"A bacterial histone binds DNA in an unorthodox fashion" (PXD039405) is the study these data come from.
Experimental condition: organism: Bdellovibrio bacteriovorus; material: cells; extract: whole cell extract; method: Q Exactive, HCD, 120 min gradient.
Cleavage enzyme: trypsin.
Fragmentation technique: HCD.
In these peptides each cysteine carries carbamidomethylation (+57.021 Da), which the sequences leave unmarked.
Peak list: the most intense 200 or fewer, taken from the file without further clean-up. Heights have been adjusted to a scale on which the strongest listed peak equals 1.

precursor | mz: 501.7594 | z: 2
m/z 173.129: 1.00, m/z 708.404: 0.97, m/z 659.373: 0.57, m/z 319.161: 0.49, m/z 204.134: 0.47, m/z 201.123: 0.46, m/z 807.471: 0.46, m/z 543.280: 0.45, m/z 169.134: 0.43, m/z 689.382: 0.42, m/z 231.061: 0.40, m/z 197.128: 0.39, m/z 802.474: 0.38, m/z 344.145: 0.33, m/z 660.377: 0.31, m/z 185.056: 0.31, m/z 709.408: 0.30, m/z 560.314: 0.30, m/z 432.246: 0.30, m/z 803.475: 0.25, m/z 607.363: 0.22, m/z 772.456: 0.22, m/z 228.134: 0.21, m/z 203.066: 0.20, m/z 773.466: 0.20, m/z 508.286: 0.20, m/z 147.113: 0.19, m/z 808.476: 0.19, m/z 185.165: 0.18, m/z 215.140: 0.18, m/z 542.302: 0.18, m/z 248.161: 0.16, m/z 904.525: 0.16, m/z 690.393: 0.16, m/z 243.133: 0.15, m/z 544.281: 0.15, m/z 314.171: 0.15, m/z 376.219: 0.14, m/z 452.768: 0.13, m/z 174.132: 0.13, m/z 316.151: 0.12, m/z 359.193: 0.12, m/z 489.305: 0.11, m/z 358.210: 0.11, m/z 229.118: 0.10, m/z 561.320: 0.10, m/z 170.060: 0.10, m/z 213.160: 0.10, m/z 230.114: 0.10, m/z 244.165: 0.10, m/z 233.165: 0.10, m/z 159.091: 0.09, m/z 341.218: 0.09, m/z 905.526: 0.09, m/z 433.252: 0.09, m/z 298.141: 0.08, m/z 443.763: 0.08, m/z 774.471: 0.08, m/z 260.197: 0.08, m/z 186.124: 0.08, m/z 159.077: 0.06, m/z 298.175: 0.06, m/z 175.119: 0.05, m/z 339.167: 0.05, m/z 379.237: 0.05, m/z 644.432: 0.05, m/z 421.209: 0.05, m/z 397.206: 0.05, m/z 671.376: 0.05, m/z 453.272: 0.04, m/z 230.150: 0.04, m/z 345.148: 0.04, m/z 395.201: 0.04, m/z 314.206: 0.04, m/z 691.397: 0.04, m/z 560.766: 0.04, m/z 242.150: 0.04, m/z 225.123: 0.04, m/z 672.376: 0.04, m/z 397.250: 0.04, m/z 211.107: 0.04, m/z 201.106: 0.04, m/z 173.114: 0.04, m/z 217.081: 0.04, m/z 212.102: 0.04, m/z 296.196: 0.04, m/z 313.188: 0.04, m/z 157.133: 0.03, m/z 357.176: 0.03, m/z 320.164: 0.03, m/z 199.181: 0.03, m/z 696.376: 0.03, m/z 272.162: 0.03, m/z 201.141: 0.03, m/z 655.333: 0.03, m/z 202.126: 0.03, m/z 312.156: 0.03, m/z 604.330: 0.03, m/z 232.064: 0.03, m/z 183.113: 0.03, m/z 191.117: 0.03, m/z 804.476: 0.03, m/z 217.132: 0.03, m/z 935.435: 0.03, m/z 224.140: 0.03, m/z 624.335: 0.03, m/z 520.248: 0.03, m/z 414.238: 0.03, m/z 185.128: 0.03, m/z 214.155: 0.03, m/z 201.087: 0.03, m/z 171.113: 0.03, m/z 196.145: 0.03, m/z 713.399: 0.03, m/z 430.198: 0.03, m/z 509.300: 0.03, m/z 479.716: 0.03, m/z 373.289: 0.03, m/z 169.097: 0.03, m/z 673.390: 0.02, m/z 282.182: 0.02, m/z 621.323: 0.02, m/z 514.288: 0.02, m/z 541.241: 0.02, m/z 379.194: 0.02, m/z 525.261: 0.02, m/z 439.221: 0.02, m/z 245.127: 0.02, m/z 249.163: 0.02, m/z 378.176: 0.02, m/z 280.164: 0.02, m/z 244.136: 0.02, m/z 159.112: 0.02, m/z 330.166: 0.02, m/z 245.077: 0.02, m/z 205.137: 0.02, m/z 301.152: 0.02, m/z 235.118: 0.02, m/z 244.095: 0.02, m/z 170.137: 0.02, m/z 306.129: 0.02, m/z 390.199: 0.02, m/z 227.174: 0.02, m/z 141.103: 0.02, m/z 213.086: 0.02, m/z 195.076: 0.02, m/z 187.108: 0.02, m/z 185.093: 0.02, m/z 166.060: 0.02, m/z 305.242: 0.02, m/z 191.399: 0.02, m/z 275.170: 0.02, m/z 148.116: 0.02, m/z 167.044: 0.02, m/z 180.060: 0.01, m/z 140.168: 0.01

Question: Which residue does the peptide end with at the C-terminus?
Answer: K (lysine).

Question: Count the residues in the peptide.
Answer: Residues: 9.

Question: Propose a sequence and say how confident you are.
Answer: DDLVQIDGK, almost certain

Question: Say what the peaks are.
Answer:
147.113	y1
148.116	y1+i
186.124	y2-H2O
187.108	y2-NH3
203.066	a2
204.134	y2
205.137	y2+i
231.061	b2
232.064	b2+i
301.152	y3-H2O
316.151	a3
319.161	y3
320.164	y3+i
341.218	LVQ internal
344.145	b3
345.148	b3+i
357.176	QID internal
414.238	y4-H2O
432.246	y4
433.252	y4+i
543.280	y5-NH3
544.281	y5-NH3+i
659.373	y6
660.377	y6+i
772.456	y7
773.466	y7+i
774.471	y7+2i
Probably co-isolated: VPVTVIYGR/2 at m/z 502.30, with y1 175.119, b2 197.128, b3 296.196, y3 395.201, y4 508.286, y6 708.404, y7 807.471, y8 904.525